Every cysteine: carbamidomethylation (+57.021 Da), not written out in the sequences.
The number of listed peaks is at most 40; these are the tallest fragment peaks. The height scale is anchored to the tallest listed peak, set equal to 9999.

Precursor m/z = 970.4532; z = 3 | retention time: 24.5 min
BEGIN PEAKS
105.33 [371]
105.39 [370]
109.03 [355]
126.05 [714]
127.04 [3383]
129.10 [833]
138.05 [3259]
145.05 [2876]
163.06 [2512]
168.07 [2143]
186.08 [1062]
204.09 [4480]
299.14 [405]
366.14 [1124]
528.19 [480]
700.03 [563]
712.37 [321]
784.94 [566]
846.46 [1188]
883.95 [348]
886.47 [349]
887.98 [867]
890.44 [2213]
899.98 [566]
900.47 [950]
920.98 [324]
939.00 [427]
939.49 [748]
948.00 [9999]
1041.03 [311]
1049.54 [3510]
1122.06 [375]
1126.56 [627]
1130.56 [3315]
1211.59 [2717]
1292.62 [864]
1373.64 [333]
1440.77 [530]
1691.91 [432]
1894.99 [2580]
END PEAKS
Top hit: no reliable match
Observed mass: 2908.338 Da

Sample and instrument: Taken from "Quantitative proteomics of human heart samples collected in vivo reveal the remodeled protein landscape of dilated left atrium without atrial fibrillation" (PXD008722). organism=Homo sapiens. Sample details: material: right atrium biopsy; clinical group: mitral valve regurgitation; fraction: 5. The proteins had been digested by trypsin. Recorded with HCD fragmentation (instrument: Q Exactive).